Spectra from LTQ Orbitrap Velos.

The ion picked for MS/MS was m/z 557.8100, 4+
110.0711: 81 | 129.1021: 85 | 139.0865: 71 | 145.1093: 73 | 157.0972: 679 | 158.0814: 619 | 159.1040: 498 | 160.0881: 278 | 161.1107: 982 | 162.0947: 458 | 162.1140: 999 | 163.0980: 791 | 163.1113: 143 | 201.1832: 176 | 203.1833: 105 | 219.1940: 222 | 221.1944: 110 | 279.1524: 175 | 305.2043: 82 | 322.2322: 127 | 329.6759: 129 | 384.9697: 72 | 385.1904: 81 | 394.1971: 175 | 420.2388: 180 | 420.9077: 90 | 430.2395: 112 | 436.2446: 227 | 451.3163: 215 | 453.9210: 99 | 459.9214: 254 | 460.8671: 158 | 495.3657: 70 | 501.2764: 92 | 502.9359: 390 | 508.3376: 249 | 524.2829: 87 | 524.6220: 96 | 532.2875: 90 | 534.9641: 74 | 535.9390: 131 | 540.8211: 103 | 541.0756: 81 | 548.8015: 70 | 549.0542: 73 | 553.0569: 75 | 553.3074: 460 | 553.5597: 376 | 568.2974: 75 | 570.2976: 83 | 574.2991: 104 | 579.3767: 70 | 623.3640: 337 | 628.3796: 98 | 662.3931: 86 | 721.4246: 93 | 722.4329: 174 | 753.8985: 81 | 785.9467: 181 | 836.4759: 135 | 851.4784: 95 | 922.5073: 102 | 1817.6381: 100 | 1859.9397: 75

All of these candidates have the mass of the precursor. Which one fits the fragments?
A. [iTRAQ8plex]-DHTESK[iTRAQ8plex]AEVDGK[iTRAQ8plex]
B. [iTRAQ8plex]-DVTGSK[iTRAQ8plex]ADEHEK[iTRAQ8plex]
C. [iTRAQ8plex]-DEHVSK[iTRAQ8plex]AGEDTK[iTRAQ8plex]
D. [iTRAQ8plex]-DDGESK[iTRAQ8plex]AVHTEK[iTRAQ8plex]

A, which is [iTRAQ8plex]-DHTESK[iTRAQ8plex]AEVDGK[iTRAQ8plex].

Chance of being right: 99%
Fragment matches: imm. H = 110.0711, b(2)^2+ = 279.1524, b(3)^2+ = 329.6759, b(4)-H2O^2+ = 385.1904, b(4)^2+ = 394.1971, b(1) = 420.2388, b(6)^3+ = 436.2446, y(1) = 451.3163, b(7)^3+ = 459.9214, b(8)^3+ = 502.9359, y(2) = 508.3376, prec-H2O^4+ = 553.3074, prec-NH3^4+ = 553.5597, b(10)^3+ = 574.2991, y(3) = 623.3640, y(8)^2+ = 721.4246, y(4) = 722.4329, b(8)^2+ = 753.8985, y(9)^2+ = 785.9467, y(10)^2+ = 836.4759, y(5) = 851.4784, y(6) = 922.5073